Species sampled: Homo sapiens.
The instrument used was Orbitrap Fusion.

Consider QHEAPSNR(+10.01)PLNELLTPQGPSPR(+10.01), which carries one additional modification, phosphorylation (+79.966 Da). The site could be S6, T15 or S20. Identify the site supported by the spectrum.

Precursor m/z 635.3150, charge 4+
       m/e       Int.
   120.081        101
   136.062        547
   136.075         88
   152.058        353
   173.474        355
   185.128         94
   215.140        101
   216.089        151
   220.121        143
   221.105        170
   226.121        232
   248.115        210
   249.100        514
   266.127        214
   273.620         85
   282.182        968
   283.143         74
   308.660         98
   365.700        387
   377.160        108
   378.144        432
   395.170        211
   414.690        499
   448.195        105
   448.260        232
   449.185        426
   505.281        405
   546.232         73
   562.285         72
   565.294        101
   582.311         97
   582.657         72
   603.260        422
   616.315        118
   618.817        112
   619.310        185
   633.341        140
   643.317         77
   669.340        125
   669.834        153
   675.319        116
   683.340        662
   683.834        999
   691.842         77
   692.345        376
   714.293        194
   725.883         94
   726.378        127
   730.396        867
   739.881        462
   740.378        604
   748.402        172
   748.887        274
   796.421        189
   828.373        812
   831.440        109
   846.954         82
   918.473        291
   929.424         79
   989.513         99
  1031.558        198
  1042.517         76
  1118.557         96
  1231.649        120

The modification resides on S20; written in full, QHEAPSNR(+10.01)PLNELLTPQGPS(+79.97)PR(+10.01). S20 fits y7++ at 414.690, y5+ at 603.260 and y7+ at 828.373; the alternative, T15, fails to. Placement on S20 fits y7++ at 414.690, y5+ at 603.260 and y7+ at 828.373; placement on S6 does not.

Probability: 99%
Fragment assignments: 185.128 y1+ | 282.182 y2+ | 449.185 y3+ | 546.232 y4+ | 273.620 y4++ | 603.260 y5+ | 828.373 y7+ | 414.690 y7++ | 929.424 y8+ | 1042.517 y9+ | 266.127 b2+ | 395.170 b3+ | 692.345 b12++ | 748.887 b13++ | 216.089 y3-H2O++ | 448.260 y4-H3PO4+ | 505.281 y5-H3PO4+ | 633.341 y6-H3PO4+ | 714.293 y6-NH3+ | 730.396 y7-H3PO4+ | 365.700 y7-H3PO4++ | 831.440 y8-H3PO4+ | 248.115 b2-H2O+ | 249.100 b2-NH3+ | 377.160 b3-H2O+ | 378.144 b3-NH3+ | 448.195 b4-H2O+ | 562.285 b10-NH3++ | 618.817 b11-H2O++ | 619.310 b11-NH3++ | 683.340 b12-H2O++ | 683.834 b12-NH3++ | 739.881 b13-H2O++ | 740.378 b13-NH3++ | 796.421 b14-H2O++ | 846.954 b15-H2O++ | 215.140 LT internal | 226.121 PQ internal | 283.143 PQG internal